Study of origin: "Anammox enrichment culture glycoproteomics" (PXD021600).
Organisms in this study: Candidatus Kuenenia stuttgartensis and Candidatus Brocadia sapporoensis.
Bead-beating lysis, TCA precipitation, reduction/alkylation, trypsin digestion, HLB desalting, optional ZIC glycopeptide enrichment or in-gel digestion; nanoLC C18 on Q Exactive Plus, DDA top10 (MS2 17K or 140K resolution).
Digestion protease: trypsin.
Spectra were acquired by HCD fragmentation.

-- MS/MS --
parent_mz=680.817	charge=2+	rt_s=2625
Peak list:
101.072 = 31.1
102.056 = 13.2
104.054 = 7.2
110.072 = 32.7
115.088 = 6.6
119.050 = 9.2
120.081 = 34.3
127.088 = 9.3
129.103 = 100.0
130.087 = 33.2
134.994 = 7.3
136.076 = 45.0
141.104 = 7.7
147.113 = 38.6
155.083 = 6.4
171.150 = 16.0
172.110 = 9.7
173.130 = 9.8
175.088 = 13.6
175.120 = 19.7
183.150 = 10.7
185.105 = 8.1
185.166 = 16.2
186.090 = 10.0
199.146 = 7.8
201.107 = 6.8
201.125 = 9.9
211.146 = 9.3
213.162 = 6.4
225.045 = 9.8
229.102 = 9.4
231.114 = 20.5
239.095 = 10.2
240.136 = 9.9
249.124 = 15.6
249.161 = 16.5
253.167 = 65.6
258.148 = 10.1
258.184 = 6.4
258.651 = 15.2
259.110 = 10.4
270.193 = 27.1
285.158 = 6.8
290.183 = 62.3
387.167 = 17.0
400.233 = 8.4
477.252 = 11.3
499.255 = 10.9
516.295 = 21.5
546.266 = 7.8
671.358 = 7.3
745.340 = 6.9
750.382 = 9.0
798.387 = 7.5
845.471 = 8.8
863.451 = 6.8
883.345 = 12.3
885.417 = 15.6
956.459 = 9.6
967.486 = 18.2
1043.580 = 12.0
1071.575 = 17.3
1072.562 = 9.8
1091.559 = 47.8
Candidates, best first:
  EFQASGTYC(+57.02)GIK [high]
Bond coverage: 5 of 11
Taxon: Kuenenia stuttgartiensis
Observed mass: 1359.619 Da
Order not fixed by the main ion series: E1-Q3, G6-Y8, C9-I11
Identified fragments:
129.103  y1-H2O
136.076  Imm-Y
147.113  y1
120.081  Imm-F
130.087  y1-NH3
101.072  Imm-Q
387.167  b3-H2O
885.417  y8
249.124  a2
102.056  a1
477.252  y4
259.110  b2-H2O
956.459  y9
798.387  y7